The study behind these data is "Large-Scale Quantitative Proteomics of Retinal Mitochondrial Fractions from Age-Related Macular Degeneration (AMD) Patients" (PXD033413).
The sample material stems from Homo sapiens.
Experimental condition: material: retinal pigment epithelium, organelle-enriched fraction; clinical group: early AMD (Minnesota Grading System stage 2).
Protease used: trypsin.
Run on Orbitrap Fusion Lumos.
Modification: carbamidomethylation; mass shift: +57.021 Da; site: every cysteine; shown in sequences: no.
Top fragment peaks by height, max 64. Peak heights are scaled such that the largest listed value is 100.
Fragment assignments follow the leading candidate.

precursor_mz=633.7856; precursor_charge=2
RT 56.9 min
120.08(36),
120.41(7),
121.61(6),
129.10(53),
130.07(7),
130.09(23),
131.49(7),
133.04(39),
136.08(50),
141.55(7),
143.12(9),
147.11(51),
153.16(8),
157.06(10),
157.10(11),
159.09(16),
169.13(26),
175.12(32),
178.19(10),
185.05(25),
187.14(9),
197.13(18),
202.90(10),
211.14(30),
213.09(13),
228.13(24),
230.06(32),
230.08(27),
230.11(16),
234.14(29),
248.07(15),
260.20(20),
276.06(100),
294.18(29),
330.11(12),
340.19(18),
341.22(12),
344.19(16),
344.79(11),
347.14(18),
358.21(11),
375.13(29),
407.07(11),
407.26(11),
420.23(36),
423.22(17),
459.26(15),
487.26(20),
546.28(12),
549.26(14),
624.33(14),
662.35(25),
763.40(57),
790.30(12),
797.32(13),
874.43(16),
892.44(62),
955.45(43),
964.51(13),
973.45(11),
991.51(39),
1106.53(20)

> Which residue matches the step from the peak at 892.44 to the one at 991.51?
For a gap of 99.07, the match is valine (V), with residue mass 99.07.

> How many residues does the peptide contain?
10 residues.

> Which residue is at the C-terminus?
That is lysine (K).

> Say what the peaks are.
147.11	y1 +K
234.14	y2 +S
420.23	y3 +W
549.26	y4 +E
662.35	y5 +L
763.40	y6 +T
892.44	y7 +E
991.51	y8 +V
1106.53	y9 +D
276.06	b2 +CD
375.13	b3 +V
129.10	y1-H2O
130.09	y1-NH3
874.43	y7-H2O
133.04	a1
248.07	a2
347.14	a3
159.09	immonium W

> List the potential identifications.
CDVETLEWSK (confidence 99%)

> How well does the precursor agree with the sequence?
The mass error is -2.5 ppm, as the calculated m/z is 633.7872.

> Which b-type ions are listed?
b2 and b3.

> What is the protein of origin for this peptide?
Acyl-CoA synthetase short-chain family member 3, mitochondrial (ACSS3, Q9H6R3), residues 428 to 437.